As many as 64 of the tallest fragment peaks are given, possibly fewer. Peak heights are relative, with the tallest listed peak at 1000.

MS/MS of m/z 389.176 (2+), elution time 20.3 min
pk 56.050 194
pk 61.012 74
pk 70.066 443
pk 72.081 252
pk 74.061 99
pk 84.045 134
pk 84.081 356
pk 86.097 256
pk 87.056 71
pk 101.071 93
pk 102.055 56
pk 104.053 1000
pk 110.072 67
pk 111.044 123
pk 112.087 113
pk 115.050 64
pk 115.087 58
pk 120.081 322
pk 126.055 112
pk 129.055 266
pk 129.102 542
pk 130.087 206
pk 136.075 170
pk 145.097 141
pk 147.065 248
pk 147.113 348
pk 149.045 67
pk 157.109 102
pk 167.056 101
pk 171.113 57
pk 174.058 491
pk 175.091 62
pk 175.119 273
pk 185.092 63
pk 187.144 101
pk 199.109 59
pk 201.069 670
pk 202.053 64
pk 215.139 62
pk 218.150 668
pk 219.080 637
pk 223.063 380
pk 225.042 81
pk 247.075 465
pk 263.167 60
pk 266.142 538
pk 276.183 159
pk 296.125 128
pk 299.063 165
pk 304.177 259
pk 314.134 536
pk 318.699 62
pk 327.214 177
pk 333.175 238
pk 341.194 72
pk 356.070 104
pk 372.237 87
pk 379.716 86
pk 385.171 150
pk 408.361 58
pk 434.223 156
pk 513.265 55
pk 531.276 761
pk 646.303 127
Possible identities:
* MDPTDAK (confidence 0.99)
Explained intensity: 53%
Neutral mass: 776.337 Da
Fragment matches: y1 (147.113) | y2 (218.150) | y3 (333.175) | y4 (434.223) | y5 (531.276) | y5++ (266.142) | y6 (646.303) | b2 (247.075) | y1-H2O (129.102) | y1-NH3 (130.087) | y5-H2O (513.265) | a2 (219.080) | DPT-H2O internal (296.125) | DPT internal (314.134) | PTDA internal (385.171) | P immonium (70.066) | T immonium (74.061) | K-NH3 immonium (84.081) | M immonium (104.053)

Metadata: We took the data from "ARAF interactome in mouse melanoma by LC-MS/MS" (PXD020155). The analysed material came from Mus musculus. Experimental condition: strain: NRAS-mutated mouse melanoma cells; material: cultured melanoma cells; medium: HAM F-12 with 10% fetal bovine serum; extract: anti-ARAF immunoprecipitation, on-bead tryptic digest. Proteins were subjected to digestion with trypsin. How were the spectra acquired? On Q Exactive HF-X, using HCD.